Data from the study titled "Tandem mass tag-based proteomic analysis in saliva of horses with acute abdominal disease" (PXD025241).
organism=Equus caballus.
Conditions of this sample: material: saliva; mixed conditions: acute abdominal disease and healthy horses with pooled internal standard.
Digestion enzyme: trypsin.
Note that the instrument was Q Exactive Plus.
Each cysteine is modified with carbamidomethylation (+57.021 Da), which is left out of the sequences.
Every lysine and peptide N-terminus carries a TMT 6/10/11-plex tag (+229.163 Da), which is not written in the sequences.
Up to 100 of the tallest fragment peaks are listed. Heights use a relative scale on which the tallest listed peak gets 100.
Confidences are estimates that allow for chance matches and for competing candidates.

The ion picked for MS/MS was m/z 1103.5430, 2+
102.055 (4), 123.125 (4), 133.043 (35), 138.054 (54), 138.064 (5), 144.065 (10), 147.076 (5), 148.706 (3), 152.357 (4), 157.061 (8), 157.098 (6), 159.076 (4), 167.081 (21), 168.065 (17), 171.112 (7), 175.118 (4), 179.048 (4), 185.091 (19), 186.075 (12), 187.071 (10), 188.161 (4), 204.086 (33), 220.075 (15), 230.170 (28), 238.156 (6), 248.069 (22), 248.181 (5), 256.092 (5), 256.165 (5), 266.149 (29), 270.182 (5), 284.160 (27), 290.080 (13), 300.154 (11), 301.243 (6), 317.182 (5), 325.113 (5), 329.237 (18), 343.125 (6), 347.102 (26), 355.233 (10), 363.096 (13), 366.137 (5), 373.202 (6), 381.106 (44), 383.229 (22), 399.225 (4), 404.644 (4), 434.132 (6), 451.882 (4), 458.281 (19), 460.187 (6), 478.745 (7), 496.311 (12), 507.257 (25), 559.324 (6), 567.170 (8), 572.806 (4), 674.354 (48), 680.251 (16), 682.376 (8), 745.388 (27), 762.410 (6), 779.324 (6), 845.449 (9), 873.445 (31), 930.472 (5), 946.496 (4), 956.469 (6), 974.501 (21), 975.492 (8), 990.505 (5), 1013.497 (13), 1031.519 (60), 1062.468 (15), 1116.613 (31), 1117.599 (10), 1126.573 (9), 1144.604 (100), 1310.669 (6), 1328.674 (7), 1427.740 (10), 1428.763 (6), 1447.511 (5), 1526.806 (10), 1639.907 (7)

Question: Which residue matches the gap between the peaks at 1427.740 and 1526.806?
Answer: Between the peaks lies a gap of 99.066, matching valine (V), for which the residue mass is 99.068.

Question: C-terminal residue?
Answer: That is aspartate (D).

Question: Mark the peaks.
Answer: [(102.055, "imm(E)"), (133.043, "imm(C(cam))"), (157.098, "internal PS-28"), (159.076, "internal TG"), (167.081, "internal PS-18"), (171.112, "internal GL"), (185.091, "internal PS"), (187.071, "internal DA"), (220.075, "internal CS-28"), (230.170, "intact tag"), (248.069, "internal CS"), (266.149, "internal PSV-18"), (270.182, "internal VLG"), (284.160, "internal PSV"), (290.080, "internal EC"), (300.154, "internal LGE"), (301.243, "a1"), (329.237, "b1"), (347.102, "internal GEC"), (363.096, "y3-18"), (381.106, "y3"), (383.229, "internal PSVV"), (399.225, "internal VLGE"), (434.132, "internal GECS"), (458.281, "b2"), (460.187, "internal LGEC"), (496.311, "internal PSVVL"), (559.324, "b3"), (567.170, "y5"), (674.354, "b4"), (680.251, "y6"), (745.388, "b5"), (779.324, "y7"), (845.449, "a6"), (873.445, "b6"), (946.496, "a7"), (974.501, "b7"), (1013.497, "b8-18"), (1031.519, "b8"), (1062.468, "y10"), (1126.573, "b9-18"), (1144.604, "b9"), (1310.669, "b11-18"), (1328.674, "b11"), (1427.740, "b12"), (1526.806, "b13"), (1639.907, "b14")]

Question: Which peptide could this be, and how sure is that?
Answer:
1) VETDAQTGLPSVVLGECSD (99%)

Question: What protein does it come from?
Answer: BPI fold containing family A member 2 (BPIFA2, F7DU87), residues 158 to 176; number of other genes with the same peptide: 1.

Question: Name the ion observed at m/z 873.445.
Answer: m/z: 873.445 | Ion: b6 | Description: the first 6 residues (VETDAQ), charge 1+

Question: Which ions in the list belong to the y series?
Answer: y3, y5, y6, y7 and y10.

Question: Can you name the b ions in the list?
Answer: b1, b2, b3, b4, b5, b6, b7, b8, b9, b11, b12, b13 and b14.